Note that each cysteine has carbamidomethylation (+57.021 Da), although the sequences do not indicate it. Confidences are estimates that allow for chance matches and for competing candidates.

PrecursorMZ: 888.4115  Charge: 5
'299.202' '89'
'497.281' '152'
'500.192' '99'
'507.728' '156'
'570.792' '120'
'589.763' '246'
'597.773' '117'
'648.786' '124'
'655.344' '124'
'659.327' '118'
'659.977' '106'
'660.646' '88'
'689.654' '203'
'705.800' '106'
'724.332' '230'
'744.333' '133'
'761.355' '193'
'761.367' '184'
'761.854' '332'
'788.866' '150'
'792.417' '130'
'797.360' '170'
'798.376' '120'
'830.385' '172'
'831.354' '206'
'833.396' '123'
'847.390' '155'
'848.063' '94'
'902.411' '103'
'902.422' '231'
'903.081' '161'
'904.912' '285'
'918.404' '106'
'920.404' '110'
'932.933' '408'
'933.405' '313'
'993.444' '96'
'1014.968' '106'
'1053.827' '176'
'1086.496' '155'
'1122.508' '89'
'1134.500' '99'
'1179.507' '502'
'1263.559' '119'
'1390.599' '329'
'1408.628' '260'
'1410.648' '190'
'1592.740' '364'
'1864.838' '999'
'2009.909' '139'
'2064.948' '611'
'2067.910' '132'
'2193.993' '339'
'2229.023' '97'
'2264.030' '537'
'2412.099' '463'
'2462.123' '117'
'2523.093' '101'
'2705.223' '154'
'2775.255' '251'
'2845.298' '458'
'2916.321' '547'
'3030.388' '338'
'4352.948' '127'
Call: RPN[Deamidated]GYNQSNFTQIAAAYEFAQ[Deamidated]SIGDYSTNSPNHHGTPPQR (speculative); else RPN[Deamidated]GYNQSNFTQIAAAYEFAQSIGDYSTN[Deamidated]SPNHHGTPPQR (speculative); else RPNGYNQ[Deamidated]SNFTQIAAAYEFAQ[Deamidated]SIGDYSTNSPNHHGTPPQR (speculative); else RPNGYNQ[Deamidated]SNFTQIAAAYEFAQSIGDYSTN[Deamidated]SPNHHGTPPQR (speculative)
Same sequence; the site is what is uncertain.
Observed mass: 4437.021 Da
Peak annotations (first sequence): 497.281: y4, 655.344: y6, 792.417: y7, 570.792: y10 2+, 1864.838: y17, 932.933: y17 2+, 659.977: y18 3+, 2064.948: y19, 2193.993: y20, 2412.099: y22, 2775.255: y25, 3030.388: y28, 918.404: b8, 1179.507: b10, 1408.628: b12, 761.355: b13 2+, 1592.740: b14, 2523.093: y23-H2O, 507.728: b9-H2O 2+, 1263.559: b11-NH3, 1390.599: b12-H2O, 2009.909: b18-NH3, 761.854: b13 2+ iso1

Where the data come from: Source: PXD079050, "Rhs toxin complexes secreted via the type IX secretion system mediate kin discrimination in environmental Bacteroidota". Species: Chryseobacterium nematophagum. Overnight culture supernatants were filtered and proteins precipitated with TCA, then digested with trypsin by FASP. Peptides were run by nanoLC on a C18 Aurora column coupled to a timsTOF HT in DDA-PASEF mode. Digestion enzyme: trypsin. Acquisition was done on timsTOF HT.